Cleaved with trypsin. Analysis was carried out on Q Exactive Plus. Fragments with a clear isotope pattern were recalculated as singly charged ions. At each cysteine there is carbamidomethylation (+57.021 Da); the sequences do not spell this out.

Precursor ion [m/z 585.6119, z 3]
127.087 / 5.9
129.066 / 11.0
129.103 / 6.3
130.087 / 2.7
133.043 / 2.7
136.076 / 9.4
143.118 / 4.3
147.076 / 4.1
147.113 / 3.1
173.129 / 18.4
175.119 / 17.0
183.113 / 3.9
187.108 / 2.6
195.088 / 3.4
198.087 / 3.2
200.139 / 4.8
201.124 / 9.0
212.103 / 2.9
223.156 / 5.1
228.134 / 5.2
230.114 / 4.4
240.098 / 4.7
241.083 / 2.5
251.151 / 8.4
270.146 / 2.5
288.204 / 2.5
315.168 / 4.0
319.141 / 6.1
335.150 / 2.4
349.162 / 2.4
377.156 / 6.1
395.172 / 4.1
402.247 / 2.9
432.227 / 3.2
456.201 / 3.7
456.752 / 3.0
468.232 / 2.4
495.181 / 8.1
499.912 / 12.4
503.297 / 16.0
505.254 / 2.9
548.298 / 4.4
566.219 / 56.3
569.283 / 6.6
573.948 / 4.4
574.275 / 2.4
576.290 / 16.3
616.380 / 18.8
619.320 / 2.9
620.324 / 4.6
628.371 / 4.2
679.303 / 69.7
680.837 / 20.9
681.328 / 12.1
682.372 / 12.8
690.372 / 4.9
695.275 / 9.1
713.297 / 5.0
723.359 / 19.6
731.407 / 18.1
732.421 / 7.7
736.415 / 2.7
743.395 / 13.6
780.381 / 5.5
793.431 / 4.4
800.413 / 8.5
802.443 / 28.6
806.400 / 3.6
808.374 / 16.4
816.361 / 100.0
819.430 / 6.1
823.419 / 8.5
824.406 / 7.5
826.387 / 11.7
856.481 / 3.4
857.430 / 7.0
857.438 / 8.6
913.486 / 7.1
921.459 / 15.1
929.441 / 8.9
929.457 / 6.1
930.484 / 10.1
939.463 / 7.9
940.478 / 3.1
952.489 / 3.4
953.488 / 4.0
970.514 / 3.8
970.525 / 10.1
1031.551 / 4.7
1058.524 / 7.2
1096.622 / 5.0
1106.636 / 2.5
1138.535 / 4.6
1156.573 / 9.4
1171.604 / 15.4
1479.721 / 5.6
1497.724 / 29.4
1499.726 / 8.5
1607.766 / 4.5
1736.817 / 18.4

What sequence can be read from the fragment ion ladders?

Precursor record: m/z 585.6119 | charge 3+ | neutral mass 1753.814 Da.

y series from the C-terminal end, starting value H2O + H+ (19.018):
y1 175.119: +156.101 = R
y2 335.150: +160.031 = C(+57.02)
y3 495.181: +160.031 = C(+57.02)
y4 566.219: +71.038 = A
y5 679.303: +113.084 = L/I
y6 816.361: +137.058 = H
y7 929.441: +113.080 = L/I
y9 1156.573: +227.132 = a gap, perhaps A + R, or L/I + N, or Q + V
y? 1497.724: +341.151 = a gap, left open
The last y ion falls 257.10 short of MH+, which corresponds to a gap, perhaps A + W, or C(+57.02) + P, or E + Q

From the N-terminus, the b series, with one proton (1.007) as its origin:
b? 395.172: +394.165 = a gap, left open
b? 713.297: +318.125 = a gap, left open
b? 826.387: +113.090 = L/I
b? 939.463: +113.076 = L/I

From b 395.172, y 1497.724 and the neutral mass: 137.07 = H
From b 395.172, y 1156.573 and the neutral mass: 204.08 = a gap, perhaps F + G
From b 713.297, y 1156.573 and the neutral mass: 114.04 = N

These singly charged ions give only part of the sequence: {257.10}H{204.08}NLLHLACCR. Mass does not tell L from I, so L stands for either.

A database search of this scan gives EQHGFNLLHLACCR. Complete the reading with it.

Gap 257.10 -> EQ (257.101)
Gap 204.08 -> GF (204.090)
The whole peptide comes to 1753.814 Da, against 1753.814 measured.

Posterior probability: 99%
Peak annotations:
mz,ion
133.043,immonium C(cam)
175.119,y1
195.088,internal HG
198.087,b3++
200.139,internal NL-CO
223.156,internal LH-CO
228.134,internal NL
230.114,a2
240.098,b2-H2O
241.083,b2-NH3
251.151,internal LH
319.141,internal GFN
335.150,y2
377.156,b3-H2O
395.172,b3
432.227,internal GFNL
456.201,internal HGFN
495.181,y3
499.912,y12+++
566.219,y4
679.303,y5
680.837,y11++
713.297,b6
808.374,b7-H2O
816.361,y6
826.387,b7
921.459,b8-H2O
929.441,y7
939.463,b8
1058.524,b9-H2O
1156.573,y9
1171.604,b10-H2O
1497.724,y12